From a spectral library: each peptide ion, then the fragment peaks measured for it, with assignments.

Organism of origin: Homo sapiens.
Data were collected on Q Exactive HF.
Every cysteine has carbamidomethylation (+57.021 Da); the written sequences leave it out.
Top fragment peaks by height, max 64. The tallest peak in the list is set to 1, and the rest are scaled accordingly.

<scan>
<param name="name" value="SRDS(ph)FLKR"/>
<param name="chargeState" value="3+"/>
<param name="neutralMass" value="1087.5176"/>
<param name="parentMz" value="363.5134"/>
<data>
<peak x="110.1751" i="0.048"/>
<peak x="112.0872" i="0.063" annotation="immonium R-NH3"/>
<peak x="119.7164" i="0.048"/>
<peak x="120.0809" i="0.141" annotation="immonium F"/>
<peak x="129.1024" i="0.168"/>
<peak x="149.0234" i="0.263"/>
<peak x="156.5354" i="0.041"/>
<peak x="158.0927" i="0.056" annotation="y1-NH3+"/>
<peak x="172.0757" i="0.125"/>
<peak x="175.1187" i="0.473" annotation="y1+"/>
<peak x="184.2388" i="0.046"/>
<peak x="208.6527" i="0.063" annotation="y3++"/>
<peak x="214.1054" i="0.051"/>
<peak x="216.0342" i="0.076"/>
<peak x="223.6048" i="0.048"/>
<peak x="224.8766" i="0.050"/>
<peak x="227.1138" i="0.105" annotation="b2-NH3+"/>
<peak x="244.1394" i="0.060" annotation="b2+"/>
<peak x="251.0467" i="0.450"/>
<peak x="251.0698" i="0.155"/>
<peak x="251.1488" i="0.042"/>
<peak x="259.1302" i="0.071"/>
<peak x="274.1345" i="0.768"/>
<peak x="286.1878" i="0.076" annotation="y2-NH3+"/>
<peak x="296.1683" i="0.058"/>
<peak x="299.8102" i="0.041"/>
<peak x="303.2136" i="0.643" annotation="y2+"/>
<peak x="309.7308" i="0.040"/>
<peak x="314.2093" i="0.431"/>
<peak x="316.6979" i="0.061" annotation="y5-H3PO4++"/>
<peak x="325.3750" i="0.047"/>
<peak x="330.8538" i="1.000" annotation="precursor-H3PO4+++"/>
<peak x="346.9630" i="0.050"/>
<peak x="358.1786" i="0.041"/>
<peak x="359.1660" i="0.068" annotation="b3+"/>
<peak x="366.0079" i="0.040"/>
<peak x="376.1925" i="0.082"/>
<peak x="416.2979" i="0.439" annotation="y3+"/>
<peak x="428.1885" i="0.093" annotation="b4-H3PO4+"/>
<peak x="428.2998" i="0.081"/>
<peak x="547.2621" i="0.249"/>
<peak x="575.2571" i="0.452" annotation="b5-H3PO4+"/>
<peak x="589.0205" i="0.053"/>
</data>
</scan>
Confidence in the match: 0.99

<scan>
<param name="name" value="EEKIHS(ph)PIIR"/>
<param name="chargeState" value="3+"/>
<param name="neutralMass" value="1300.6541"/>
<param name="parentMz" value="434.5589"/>
<data>
<peak x="102.0554" i="0.124" annotation="a1+"/>
<peak x="105.2587" i="0.056"/>
<peak x="110.0716" i="0.292" annotation="immonium H"/>
<peak x="112.0873" i="0.137" annotation="immonium R-NH3"/>
<peak x="112.4234" i="0.050"/>
<peak x="116.0711" i="0.058"/>
<peak x="119.5196" i="0.050"/>
<peak x="129.1024" i="0.464"/>
<peak x="139.0866" i="0.118"/>
<peak x="149.0237" i="0.084"/>
<peak x="151.0867" i="0.070"/>
<peak x="154.0218" i="0.050"/>
<peak x="154.9971" i="0.054"/>
<peak x="158.0926" i="0.081" annotation="y1-NH3+"/>
<peak x="167.0815" i="0.078"/>
<peak x="175.1189" i="0.406" annotation="y1+"/>
<peak x="183.1496" i="0.076"/>
<peak x="193.6302" i="0.055"/>
<peak x="208.9537" i="0.356"/>
<peak x="208.9633" i="0.053"/>
<peak x="210.9503" i="0.855"/>
<peak x="212.9473" i="0.290"/>
<peak x="213.0874" i="0.094"/>
<peak x="244.2072" i="0.052"/>
<peak x="249.6728" i="0.110" annotation="y4++"/>
<peak x="251.1501" i="0.078"/>
<peak x="272.1710" i="0.077"/>
<peak x="288.2028" i="0.153" annotation="y2+"/>
<peak x="290.1458" i="0.145"/>
<peak x="296.1665" i="0.220"/>
<peak x="310.1625" i="0.069" annotation="b5-H2O++"/>
<peak x="320.9188" i="0.095"/>
<peak x="322.9164" i="0.157"/>
<peak x="343.7788" i="0.110"/>
<peak x="344.6747" i="0.150"/>
<peak x="352.7140" i="0.249" annotation="y6-H3PO4++"/>
<peak x="352.8840" i="0.070"/>
<peak x="379.2061" i="0.067"/>
<peak x="389.8921" i="0.097"/>
<peak x="393.1981" i="0.061"/>
<peak x="393.8101" i="0.063"/>
<peak x="395.8962" i="1.000"/>
<peak x="401.1778" i="0.091"/>
<peak x="401.2866" i="0.141" annotation="y3+"/>
<peak x="405.1413" i="0.071"/>
<peak x="409.2562" i="0.198" annotation="y7-H3PO4++"/>
<peak x="452.7662" i="0.222"/>
<peak x="473.3057" i="0.087" annotation="y8-H3PO4++"/>
<peak x="474.1909" i="0.093"/>
<peak x="492.2659" i="0.117"/>
<peak x="494.7863" i="0.090"/>
<peak x="498.3389" i="0.368" annotation="y4+"/>
<peak x="567.3618" i="0.164" annotation="y5-H3PO4+"/>
<peak x="591.3268" i="0.069"/>
<peak x="704.4185" i="0.129" annotation="y6-H3PO4+"/>
<peak x="726.7136" i="0.058"/>
</data>
</scan>
Confidence in the match: 0.99

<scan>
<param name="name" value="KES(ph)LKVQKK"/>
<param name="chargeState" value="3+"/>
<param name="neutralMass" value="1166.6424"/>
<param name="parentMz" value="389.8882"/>
<data>
<peak x="101.1078" i="0.027" annotation="a1+"/>
<peak x="102.0555" i="0.034" annotation="immonium E"/>
<peak x="110.0718" i="0.052"/>
<peak x="129.1024" i="1.000" annotation="y1-H2O+"/>
<peak x="130.0864" i="0.160" annotation="y1-NH3+"/>
<peak x="147.1129" i="0.159" annotation="y1+"/>
<peak x="175.1191" i="0.050"/>
<peak x="195.1129" i="0.034"/>
<peak x="213.1236" i="0.040"/>
<peak x="228.1343" i="0.065"/>
<peak x="239.1504" i="0.077"/>
<peak x="240.1344" i="0.111" annotation="b2-H2O+"/>
<peak x="241.1180" i="0.040" annotation="b2-NH3+"/>
<peak x="251.6710" i="0.028" annotation="y4++"/>
<peak x="255.6245" i="0.050"/>
<peak x="257.1610" i="0.025"/>
<peak x="257.1973" i="0.035" annotation="y2-H2O+"/>
<peak x="258.1447" i="0.054" annotation="b2+"/>
<peak x="266.1506" i="0.040"/>
<peak x="267.1813" i="0.040"/>
<peak x="275.2081" i="0.075" annotation="y2+"/>
<peak x="310.1398" i="0.049"/>
<peak x="311.2074" i="0.035"/>
<peak x="315.7188" i="0.024" annotation="y5++"/>
<peak x="324.1880" i="0.026"/>
<peak x="325.6973" i="0.025"/>
<peak x="335.7105" i="0.051"/>
<peak x="341.2112" i="0.042"/>
<peak x="345.5504" i="0.051"/>
<peak x="345.8810" i="0.070"/>
<peak x="349.7091" i="0.027"/>
<peak x="351.5535" i="0.229"/>
<peak x="357.2296" i="0.054" annotation="precursor-H3PO4+++"/>
<peak x="357.5337" i="0.111"/>
<peak x="373.1830" i="0.068"/>
<peak x="378.2080" i="0.026"/>
<peak x="384.2130" i="0.070" annotation="precursor-NH3+++"/>
<peak x="385.2557" i="0.067" annotation="y3-H2O+"/>
<peak x="386.2386" i="0.065" annotation="y3-NH3+"/>
<peak x="395.2288" i="0.079"/>
<peak x="403.2664" i="0.059" annotation="y3+"/>
<peak x="406.7709" i="0.029" annotation="y7-H3PO4++"/>
<peak x="408.1157" i="0.026" annotation="b3-NH3+"/>
<peak x="420.7689" i="0.034"/>
<peak x="422.2393" i="0.032"/>
<peak x="423.2234" i="0.111"/>
<peak x="434.2349" i="0.025"/>
<peak x="440.2491" i="0.058" annotation="b4-H3PO4+"/>
<peak x="453.2823" i="0.053"/>
<peak x="453.7766" i="0.060"/>
<peak x="462.2872" i="0.257" annotation="b8-H3PO4++"/>
<peak x="471.2931" i="0.107" annotation="y8-H3PO4++"/>
<peak x="484.3249" i="0.031" annotation="y4-H2O+"/>
<peak x="502.3349" i="0.153" annotation="y4+"/>
<peak x="510.2427" i="0.050"/>
<peak x="511.7715" i="0.024" annotation="y8-NH3++"/>
<peak x="521.3073" i="0.056"/>
<peak x="539.3184" i="0.029"/>
<peak x="551.3203" i="0.026"/>
<peak x="630.4291" i="0.042" annotation="y5+"/>
<peak x="777.4644" i="0.027"/>
<peak x="778.4514" i="0.026"/>
<peak x="795.4700" i="0.034" annotation="b7-H3PO4+"/>
<peak x="813.4834" i="0.031"/>
</data>
</scan>
Confidence in the match: 0.99

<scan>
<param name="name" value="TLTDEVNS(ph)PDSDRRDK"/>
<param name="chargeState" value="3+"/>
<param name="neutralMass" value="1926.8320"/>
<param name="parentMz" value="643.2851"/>
<data>
<peak x="101.0714" i="0.081"/>
<peak x="102.0554" i="0.092" annotation="immonium E"/>
<peak x="110.0717" i="0.045"/>
<peak x="112.0510" i="0.026"/>
<peak x="129.1024" i="0.158" annotation="y1-H2O+"/>
<peak x="130.0502" i="0.027"/>
<peak x="130.0865" i="0.025" annotation="y1-NH3+"/>
<peak x="142.1228" i="0.032"/>
<peak x="143.1180" i="0.047"/>
<peak x="147.1129" i="0.044" annotation="y1+"/>
<peak x="171.0762" i="0.039"/>
<peak x="175.1190" i="0.045"/>
<peak x="187.1441" i="1.000" annotation="a2+"/>
<peak x="199.0714" i="0.027" annotation="int TD-H2O"/>
<peak x="215.1391" i="0.194" annotation="b2+"/>
<peak x="217.0820" i="0.075" annotation="int TD"/>
<peak x="226.1186" i="0.072"/>
<peak x="227.1139" i="0.051"/>
<peak x="242.0767" i="0.049"/>
<peak x="244.1404" i="0.048"/>
<peak x="244.1658" i="0.040"/>
<peak x="303.6974" i="0.025"/>
<peak x="346.1245" i="0.056" annotation="int TDE"/>
<peak x="372.2239" i="0.278"/>
<peak x="414.2041" i="0.029"/>
<peak x="430.6956" i="0.028"/>
<peak x="450.1962" i="0.091"/>
<peak x="483.2568" i="0.036"/>
<peak x="485.7385" i="0.025" annotation="y8-H2O++"/>
<peak x="492.7423" i="0.053"/>
<peak x="494.7443" i="0.105" annotation="y8++"/>
<peak x="501.2685" i="0.025"/>
<peak x="529.2618" i="0.036" annotation="y9-H3PO4++"/>
<peak x="571.7643" i="0.025"/>
<peak x="574.3414" i="0.070" annotation="y4+"/>
<peak x="586.2773" i="0.109" annotation="y10-H3PO4++"/>
<peak x="595.3444" i="0.072"/>
<peak x="602.3149" i="0.036"/>
<peak x="604.6231" i="0.031"/>
<peak x="627.2811" i="0.028"/>
<peak x="635.8116" i="0.104" annotation="y11-H3PO4++"/>
<peak x="636.7921" i="0.027"/>
<peak x="658.3148" i="0.088"/>
<peak x="684.7972" i="0.027" annotation="y11++"/>
<peak x="689.3464" i="0.177"/>
<peak x="691.3267" i="0.054"/>
<peak x="700.3313" i="0.197" annotation="y12-H3PO4++"/>
<peak x="735.3148" i="0.086"/>
<peak x="740.3227" i="0.030" annotation="y12-H2O++"/>
<peak x="744.3207" i="0.196"/>
<peak x="748.8403" i="0.039"/>
<peak x="749.3339" i="0.042" annotation="y12++"/>
<peak x="757.8453" i="0.161" annotation="y13-H3PO4++"/>
<peak x="776.4072" i="0.036" annotation="y6+"/>
<peak x="799.3646" i="0.136"/>
<peak x="808.3691" i="0.612" annotation="y14-H3PO4++"/>
<peak x="813.3616" i="0.050"/>
<peak x="817.3742" i="0.030"/>
<peak x="818.3883" i="0.171"/>
<peak x="857.3620" i="0.041" annotation="y14++"/>
<peak x="857.8607" i="0.048" annotation="y14++ iso1"/>
<peak x="899.3851" i="0.315"/>
<peak x="997.3682" i="0.047"/>
<peak x="1012.4694" i="0.064"/>
</data>
</scan>
Confidence in the match: 0.95